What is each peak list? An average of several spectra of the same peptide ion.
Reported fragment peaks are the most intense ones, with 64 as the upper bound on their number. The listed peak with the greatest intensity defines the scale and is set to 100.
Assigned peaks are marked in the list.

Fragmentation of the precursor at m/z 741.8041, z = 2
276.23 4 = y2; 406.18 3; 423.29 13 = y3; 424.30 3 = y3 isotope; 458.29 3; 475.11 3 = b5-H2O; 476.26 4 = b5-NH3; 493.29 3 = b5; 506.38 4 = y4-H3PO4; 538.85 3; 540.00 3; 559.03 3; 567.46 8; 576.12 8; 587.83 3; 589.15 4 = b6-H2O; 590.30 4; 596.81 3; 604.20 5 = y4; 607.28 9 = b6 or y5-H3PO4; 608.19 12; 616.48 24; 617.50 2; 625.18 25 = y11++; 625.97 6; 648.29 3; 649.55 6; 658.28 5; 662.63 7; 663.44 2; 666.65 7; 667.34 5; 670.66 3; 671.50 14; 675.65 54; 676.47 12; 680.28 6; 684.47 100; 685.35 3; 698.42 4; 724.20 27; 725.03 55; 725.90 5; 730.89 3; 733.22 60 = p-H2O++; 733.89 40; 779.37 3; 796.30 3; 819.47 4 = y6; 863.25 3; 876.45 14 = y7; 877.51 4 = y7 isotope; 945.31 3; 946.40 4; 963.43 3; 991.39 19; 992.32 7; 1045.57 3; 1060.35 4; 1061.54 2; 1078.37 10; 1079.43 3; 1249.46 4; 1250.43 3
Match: SFGNSNGNTT[+79.9663]FTR
Confidence: 75%
Next best: SFGNSNGNT[+79.9663]TFTR - 20%

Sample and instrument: Organism of origin: Plasmodium falciparum. Fragmentation by CID. Fragment tolerance: 0.5 m/z.